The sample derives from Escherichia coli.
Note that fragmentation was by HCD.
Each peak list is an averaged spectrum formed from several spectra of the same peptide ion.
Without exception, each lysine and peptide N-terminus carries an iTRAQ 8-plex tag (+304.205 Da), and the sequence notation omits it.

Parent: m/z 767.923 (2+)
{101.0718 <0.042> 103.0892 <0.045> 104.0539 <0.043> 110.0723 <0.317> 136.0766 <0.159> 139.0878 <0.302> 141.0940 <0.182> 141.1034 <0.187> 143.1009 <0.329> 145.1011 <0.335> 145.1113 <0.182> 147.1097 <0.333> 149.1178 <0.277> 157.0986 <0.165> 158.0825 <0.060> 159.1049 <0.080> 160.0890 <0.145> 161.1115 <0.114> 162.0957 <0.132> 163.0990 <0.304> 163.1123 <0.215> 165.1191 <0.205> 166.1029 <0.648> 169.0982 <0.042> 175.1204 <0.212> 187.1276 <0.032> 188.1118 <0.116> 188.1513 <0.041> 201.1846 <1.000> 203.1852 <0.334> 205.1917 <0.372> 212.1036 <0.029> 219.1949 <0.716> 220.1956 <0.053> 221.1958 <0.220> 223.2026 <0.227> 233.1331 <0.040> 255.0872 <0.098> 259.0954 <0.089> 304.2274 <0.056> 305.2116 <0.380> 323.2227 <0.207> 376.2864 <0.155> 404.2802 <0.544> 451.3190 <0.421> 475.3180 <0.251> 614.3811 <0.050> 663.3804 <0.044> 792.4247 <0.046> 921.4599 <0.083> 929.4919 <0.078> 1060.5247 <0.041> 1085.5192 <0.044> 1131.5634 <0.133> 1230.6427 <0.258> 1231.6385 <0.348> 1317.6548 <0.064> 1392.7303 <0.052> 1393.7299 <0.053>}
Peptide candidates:
1) VAMGEEYK (almost certain, 99%)
Elemental formula: C54[13C]14H111N15[15N]2O20S
Theoretical neutral mass: 1533.8322 Da
From protein: Pyruvate formate-lyase 1-activating enzyme (pflA, P0A9N4)
Protein positions: 211-218
Organism: Escherichia coli
Order taken from the database: none
Interpreted peaks:
mz,ion
404.2802,b(1)
451.3190,y(1)
305.2116,cleaved tag
475.3180,b(2)
136.0766,immonium Y
376.2864,a(1)
1131.5634,y(7)
921.4599,b(6)
929.4919,y(5)
614.3811,y(2)
792.4247,b(5)
663.3804,b(4)
104.0539,immonium M
1060.5247,y(6)